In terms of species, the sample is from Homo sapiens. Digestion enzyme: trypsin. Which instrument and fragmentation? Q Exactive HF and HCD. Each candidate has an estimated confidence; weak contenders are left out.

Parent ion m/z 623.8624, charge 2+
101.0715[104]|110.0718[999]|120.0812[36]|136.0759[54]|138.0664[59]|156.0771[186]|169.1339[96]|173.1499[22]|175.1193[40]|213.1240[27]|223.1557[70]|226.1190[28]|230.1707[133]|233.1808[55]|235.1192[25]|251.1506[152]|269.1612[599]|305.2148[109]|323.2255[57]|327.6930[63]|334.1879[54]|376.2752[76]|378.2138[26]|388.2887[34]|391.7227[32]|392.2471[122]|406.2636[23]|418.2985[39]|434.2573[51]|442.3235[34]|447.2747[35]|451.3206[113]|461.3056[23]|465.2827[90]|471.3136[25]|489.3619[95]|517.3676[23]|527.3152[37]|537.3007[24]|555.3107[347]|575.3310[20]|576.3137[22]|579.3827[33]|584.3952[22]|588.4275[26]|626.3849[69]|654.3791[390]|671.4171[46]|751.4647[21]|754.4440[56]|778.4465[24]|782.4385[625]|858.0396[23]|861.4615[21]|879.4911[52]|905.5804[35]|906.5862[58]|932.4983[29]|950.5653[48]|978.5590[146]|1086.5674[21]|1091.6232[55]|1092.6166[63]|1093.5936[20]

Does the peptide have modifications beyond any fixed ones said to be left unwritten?
Yes. The peptide carries the following: a TMTpro tag on the N-terminus.

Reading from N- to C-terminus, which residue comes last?
L/I = leucine or isoleucine.

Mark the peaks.
m/z 101.0715: imm. Q
m/z 110.0718: imm. H
m/z 136.0759: imm. Y
m/z 226.1190: int(QP)
m/z 251.1506: y(2)-H2O
m/z 269.1612: y(2)
m/z 305.2148: whole tag
m/z 334.1879: int(PVH)
m/z 392.2471: b(1)
m/z 447.2747: y(4)-H2O
m/z 465.2827: y(4)
m/z 527.3152: a(2)
m/z 537.3007: b(2)-H2O
m/z 555.3107: b(2)
m/z 576.3137: y(5)-NH3
m/z 626.3849: a(3)
m/z 654.3791: b(3)
m/z 754.4440: a(4)
m/z 782.4385: b(4)
m/z 879.4911: b(5)
m/z 950.5653: a(6)
m/z 978.5590: b(6)

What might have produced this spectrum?
  [TMTpro]-SYVQPVHL: almost certain